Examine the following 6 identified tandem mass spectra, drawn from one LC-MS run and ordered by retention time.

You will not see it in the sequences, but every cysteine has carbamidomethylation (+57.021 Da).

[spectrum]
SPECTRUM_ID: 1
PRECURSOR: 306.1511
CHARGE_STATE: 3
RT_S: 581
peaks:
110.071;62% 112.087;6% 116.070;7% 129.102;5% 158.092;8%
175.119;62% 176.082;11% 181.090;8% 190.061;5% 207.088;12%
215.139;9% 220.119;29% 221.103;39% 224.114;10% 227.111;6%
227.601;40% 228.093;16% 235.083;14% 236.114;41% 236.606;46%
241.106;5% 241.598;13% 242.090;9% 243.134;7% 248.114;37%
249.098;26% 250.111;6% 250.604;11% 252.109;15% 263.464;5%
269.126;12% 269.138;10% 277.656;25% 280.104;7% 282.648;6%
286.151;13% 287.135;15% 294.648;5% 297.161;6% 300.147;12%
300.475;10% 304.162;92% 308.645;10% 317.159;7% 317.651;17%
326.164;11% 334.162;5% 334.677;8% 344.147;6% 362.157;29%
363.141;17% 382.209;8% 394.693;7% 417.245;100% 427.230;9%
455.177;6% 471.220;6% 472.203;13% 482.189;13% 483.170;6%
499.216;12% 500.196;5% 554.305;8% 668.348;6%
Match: [Gln->pyro-Glu]-QHNHLER
P(correct): 0.99
Elemental formula: C38H57N15O12; Observed mass: 915.431 Da
Assigned peaks: [(110.07, "imm(H)"), (112.09, "imm(R-NH3)"), (158.09, "y1-NH3"), (175.12, "y1"), (215.14, "int(LE-CO)"), (221.10, "a2"), (224.11, "int(HN-CO)"), (241.60, "b4-H2O++"), (242.09, "b4-NH3++"), (243.13, "int(LE)"), (249.10, "b2"), (250.60, "b4++"), (252.11, "int(HN)"), (269.14, "y6+++"), (277.66, "y4++"), (286.15, "y2-H2O"), (287.14, "y2-NH3"), (300.15, "prec-H2O+++"), (300.48, "prec-NH3+++"), (304.16, "y2"), (326.16, "y5-NH3++"), (334.68, "y5++"), (363.14, "b3"), (394.69, "y6-NH3++"), (417.25, "y3"), (472.20, "a4"), (482.19, "b4-H2O"), (483.17, "b4-NH3"), (500.20, "b4"), (554.31, "y4"), (668.35, "y5")]

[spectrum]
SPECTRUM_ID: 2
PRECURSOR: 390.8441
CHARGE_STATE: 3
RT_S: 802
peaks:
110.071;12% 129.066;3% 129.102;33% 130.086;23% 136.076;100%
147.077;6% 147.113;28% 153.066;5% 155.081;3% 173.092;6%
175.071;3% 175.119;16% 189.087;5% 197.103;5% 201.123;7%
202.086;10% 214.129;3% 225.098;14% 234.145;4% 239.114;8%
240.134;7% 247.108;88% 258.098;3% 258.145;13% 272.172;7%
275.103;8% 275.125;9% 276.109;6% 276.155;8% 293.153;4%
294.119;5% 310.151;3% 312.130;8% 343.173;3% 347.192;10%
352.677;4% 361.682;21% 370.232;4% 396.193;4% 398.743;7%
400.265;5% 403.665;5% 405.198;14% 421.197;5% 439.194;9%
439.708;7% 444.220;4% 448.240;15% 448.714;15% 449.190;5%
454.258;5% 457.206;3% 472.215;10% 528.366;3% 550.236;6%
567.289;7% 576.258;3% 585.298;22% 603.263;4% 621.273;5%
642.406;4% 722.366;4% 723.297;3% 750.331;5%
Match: [Gln->pyro-Glu]-QYSSHHTAEK
P(correct): 0.99
Elemental formula: C50H71N15O18; Observed mass: 1169.510 Da
Assigned peaks: [(110.07, "imm(H)"), (129.10, "y1-H2O"), (130.09, "y1-NH3"), (136.08, "imm(Y)"), (147.08, "int(SS-CO)"), (147.11, "y1"), (155.08, "int(TA-H2O)"), (173.09, "int(TA)"), (175.07, "int(SS)"), (197.10, "int(SH-CO)"), (225.10, "int(SH)"), (239.11, "int(HT)"), (247.11, "a2"), (258.15, "y2-H2O"), (275.10, "b2"), (275.13, "int(HH)"), (276.16, "y2"), (293.15, "y5++"), (294.12, "int(SSH-H2O)"), (310.15, "int(HTA)"), (312.13, "int(SSH)"), (347.19, "y3"), (352.68, "y6-H2O++"), (361.68, "y6++"), (396.19, "y7-H2O++"), (403.67, "b7-H2O++"), (405.20, "y7++"), (439.19, "int(HTAE)"), (439.71, "y8-H2O++"), (448.24, "y4"), (448.71, "y8++"), (449.19, "int(SSHH)"), (567.29, "y5-H2O"), (585.30, "y5")]

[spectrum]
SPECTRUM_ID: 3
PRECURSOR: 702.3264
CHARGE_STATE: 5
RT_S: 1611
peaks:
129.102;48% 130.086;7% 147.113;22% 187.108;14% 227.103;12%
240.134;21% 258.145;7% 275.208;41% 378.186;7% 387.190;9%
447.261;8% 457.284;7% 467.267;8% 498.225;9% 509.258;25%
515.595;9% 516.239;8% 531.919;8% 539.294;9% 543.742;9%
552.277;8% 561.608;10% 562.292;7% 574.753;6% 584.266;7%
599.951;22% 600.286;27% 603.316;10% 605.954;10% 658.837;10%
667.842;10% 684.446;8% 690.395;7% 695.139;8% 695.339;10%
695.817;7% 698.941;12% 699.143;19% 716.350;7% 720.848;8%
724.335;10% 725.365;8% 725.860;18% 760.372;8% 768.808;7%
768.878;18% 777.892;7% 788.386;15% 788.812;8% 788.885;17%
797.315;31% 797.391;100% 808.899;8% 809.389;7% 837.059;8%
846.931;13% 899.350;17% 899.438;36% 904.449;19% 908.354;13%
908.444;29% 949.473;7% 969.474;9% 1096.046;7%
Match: EKEEKESEDKPEIEDVGSDEEEEKKDGDKK
P(correct): 0.90
Elemental formula: C143H231N37O65; Observed mass: 3506.596 Da
Assigned peaks: [(129.10, "y1-H2O"), (130.09, "y1-NH3"), (147.11, "y1"), (187.11, "y3-NH3++"), (240.13, "b2-H2O"), (258.15, "b2"), (275.21, "y2"), (378.19, "b6-H2O++"), (387.19, "b3"), (447.26, "y4"), (498.23, "b4-H2O"), (516.24, "b4"), (531.92, "y14+++"), (543.74, "b9-H2O++"), (562.29, "y5"), (584.27, "int(PEIED)"), (603.32, "y10++"), (605.95, "b15+++"), (658.84, "y11-H2O++"), (667.84, "y11++"), (690.40, "y6"), (698.94, "prec-NH3^5"), (699.14, "prec-NH3^5 iso1"), (716.35, "y12-H2O++"), (720.85, "b12-H2O++"), (768.88, "y13++")]

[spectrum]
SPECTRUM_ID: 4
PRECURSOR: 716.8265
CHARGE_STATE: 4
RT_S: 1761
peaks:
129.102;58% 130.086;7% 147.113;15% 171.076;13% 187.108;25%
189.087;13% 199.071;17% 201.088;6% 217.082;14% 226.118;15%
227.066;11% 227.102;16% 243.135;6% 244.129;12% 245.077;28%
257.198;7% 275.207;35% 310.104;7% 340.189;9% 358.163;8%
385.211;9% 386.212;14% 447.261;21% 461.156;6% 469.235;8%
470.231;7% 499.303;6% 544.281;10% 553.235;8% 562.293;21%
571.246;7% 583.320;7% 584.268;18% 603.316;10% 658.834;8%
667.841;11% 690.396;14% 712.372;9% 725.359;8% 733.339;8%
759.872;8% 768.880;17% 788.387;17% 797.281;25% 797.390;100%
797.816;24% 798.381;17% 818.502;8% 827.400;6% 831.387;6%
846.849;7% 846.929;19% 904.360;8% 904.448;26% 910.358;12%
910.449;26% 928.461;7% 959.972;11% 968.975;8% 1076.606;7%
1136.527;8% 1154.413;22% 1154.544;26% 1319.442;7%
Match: ESEDKPEIEDVGSDEEEEKKDGDKK
P(correct): 0.90
Elemental formula: C116H186N30O54; Observed mass: 2863.277 Da
Assigned peaks: [(129.10, "y1-H2O"), (130.09, "y1-NH3"), (147.11, "y1"), (187.11, "y3-NH3++"), (189.09, "a2"), (199.07, "b2-H2O"), (217.08, "b2"), (244.13, "int(VGS)"), (257.20, "y2-H2O"), (275.21, "y2"), (340.19, "int(PEI)"), (358.16, "int(IED)"), (447.26, "y4"), (461.16, "b4"), (469.24, "int(PEIE)"), (470.23, "int(EDKP)"), (544.28, "y5-H2O"), (562.29, "y5"), (571.25, "b5-H2O"), (603.32, "y10++"), (658.83, "y11-H2O++"), (667.84, "y11++"), (690.40, "y6"), (725.36, "y12++")]

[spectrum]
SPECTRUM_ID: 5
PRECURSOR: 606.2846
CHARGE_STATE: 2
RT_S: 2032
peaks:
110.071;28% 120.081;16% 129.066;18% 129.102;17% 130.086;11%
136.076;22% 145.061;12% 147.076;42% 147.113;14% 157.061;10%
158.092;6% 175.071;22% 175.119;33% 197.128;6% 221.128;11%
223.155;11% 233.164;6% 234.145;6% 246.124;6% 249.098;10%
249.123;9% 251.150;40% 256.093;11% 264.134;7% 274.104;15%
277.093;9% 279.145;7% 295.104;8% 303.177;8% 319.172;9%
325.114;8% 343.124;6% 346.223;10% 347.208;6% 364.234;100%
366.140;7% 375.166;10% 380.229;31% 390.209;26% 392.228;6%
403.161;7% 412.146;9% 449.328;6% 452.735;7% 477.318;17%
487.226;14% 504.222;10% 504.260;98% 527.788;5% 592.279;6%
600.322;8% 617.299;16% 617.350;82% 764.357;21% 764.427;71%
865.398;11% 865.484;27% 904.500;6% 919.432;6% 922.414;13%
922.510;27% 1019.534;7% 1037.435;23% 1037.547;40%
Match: SSN[Deamidated]GTFINSQR
P(correct): 0.99
Elemental formula: C49H78N16O20; Observed mass: 1210.555 Da
Assigned peaks: [(120.08, "imm(F)"), (147.08, "a2"), (157.06, "b2-H2O"), (158.09, "y1-NH3"), (175.07, "b2"), (175.12, "y1"), (256.09, "int(N[Deamidated]GT-H2O)"), (274.10, "int(N[Deamidated]GT)"), (303.18, "y2"), (390.21, "y3"), (452.74, "y8-H2O++"), (487.23, "y4-NH3")]

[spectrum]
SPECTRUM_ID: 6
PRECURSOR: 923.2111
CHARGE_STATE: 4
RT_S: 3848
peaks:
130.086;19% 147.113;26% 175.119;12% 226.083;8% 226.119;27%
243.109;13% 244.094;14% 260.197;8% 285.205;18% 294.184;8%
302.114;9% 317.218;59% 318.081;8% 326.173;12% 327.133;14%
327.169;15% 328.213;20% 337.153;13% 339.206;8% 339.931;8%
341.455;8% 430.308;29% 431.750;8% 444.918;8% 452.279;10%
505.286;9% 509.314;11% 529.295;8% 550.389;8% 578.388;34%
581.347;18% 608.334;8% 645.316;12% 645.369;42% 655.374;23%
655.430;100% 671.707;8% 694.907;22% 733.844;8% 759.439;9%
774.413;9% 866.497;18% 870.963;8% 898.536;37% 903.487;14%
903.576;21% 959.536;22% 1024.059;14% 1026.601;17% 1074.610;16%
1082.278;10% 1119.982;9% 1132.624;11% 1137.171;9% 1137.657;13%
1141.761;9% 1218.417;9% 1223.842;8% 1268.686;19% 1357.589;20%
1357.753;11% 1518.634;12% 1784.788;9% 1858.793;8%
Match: RKPPVPLDWAEVQSQGEETNASDQQNEPQLGLK picked at isotope +1
P(correct): 0.85
Elemental formula: C158H250N46O56; Observed mass: 3688.815 Da (M+1 peak)
Assigned peaks: [(130.09, "y1-NH3"), (147.11, "y1"), (260.20, "y2"), (285.21, "b2"), (294.18, "int(PPV)"), (317.22, "y3"), (326.17, "int(PLD)"), (328.21, "y6++"), (339.21, "int(PQL)"), (430.31, "y4"), (452.28, "b8++"), (509.31, "int(PQLGL)"), (550.39, "a5"), (578.39, "b5"), (645.37, "b11++"), (655.43, "y6")]

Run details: The sample was obtained from Homo sapiens. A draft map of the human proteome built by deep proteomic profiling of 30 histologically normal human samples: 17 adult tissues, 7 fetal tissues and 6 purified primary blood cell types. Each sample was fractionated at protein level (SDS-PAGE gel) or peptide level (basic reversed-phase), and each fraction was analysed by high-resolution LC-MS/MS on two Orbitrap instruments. The sample: clinical group: histologically normal; time: adult; material: adrenal gland; extract: SDS-PAGE gel protein fractionation; method: gel fractionation, LTQ Orbitrap Elite; fraction: 09. Digest: trypsin. Precursor fragmentation: HCD.